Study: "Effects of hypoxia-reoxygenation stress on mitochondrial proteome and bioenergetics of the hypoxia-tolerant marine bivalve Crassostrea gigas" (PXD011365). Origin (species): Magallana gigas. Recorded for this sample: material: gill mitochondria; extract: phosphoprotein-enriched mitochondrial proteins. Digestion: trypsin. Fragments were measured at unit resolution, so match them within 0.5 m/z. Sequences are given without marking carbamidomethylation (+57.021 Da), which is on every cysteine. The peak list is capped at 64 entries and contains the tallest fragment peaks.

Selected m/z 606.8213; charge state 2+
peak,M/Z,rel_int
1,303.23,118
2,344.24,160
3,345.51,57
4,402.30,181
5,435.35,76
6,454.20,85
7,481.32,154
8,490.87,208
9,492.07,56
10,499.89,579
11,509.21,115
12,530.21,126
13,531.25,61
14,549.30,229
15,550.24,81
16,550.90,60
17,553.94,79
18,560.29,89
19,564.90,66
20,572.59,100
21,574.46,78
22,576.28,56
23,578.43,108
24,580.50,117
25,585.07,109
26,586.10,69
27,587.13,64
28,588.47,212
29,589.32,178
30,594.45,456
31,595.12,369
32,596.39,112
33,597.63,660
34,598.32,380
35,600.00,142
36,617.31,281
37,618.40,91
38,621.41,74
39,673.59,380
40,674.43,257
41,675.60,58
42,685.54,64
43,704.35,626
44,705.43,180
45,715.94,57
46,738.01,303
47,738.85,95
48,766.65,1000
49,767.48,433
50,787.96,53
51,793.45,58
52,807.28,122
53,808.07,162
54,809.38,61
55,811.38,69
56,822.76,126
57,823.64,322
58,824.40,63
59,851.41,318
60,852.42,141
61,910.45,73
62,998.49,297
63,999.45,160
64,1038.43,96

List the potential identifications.
LTFFSSQVQR, probability 99%

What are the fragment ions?
| m/z | ion |
|---|---|
| 303.23 | y_2 |
| 402.30 | y_3 |
| 530.21 | y_4 |
| 617.31 | y_5 |
| 704.35 | y_6 |
| 851.41 | y_7 |
| 998.49 | y_8 |
| 499.89 | y_8^2 |
| 509.21 | b_4 |
| 596.39 | b_5 |
| 811.38 | b_7 |
| 910.45 | b_8 |
| 1038.43 | b_9 |
| 344.24 | b_3-H2O |
| 793.45 | b_7-H2O |
| 481.32 | a_4 |
| 597.63 | precursor-H2O^2 |
| 618.40 | y_5 isotope |
| 705.43 | y_6 isotope |
| 852.42 | y_7 isotope |
| 999.45 | y_8 isotope |

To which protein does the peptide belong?
Cytosolic purine 5'-nucleotidase (CGI_10027233, K1RPJ3), residues 458 to 467; number of other genes with the same peptide: 2.

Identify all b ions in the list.
b4, b5, b7, b8 and b9.

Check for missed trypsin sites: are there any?
None were missed.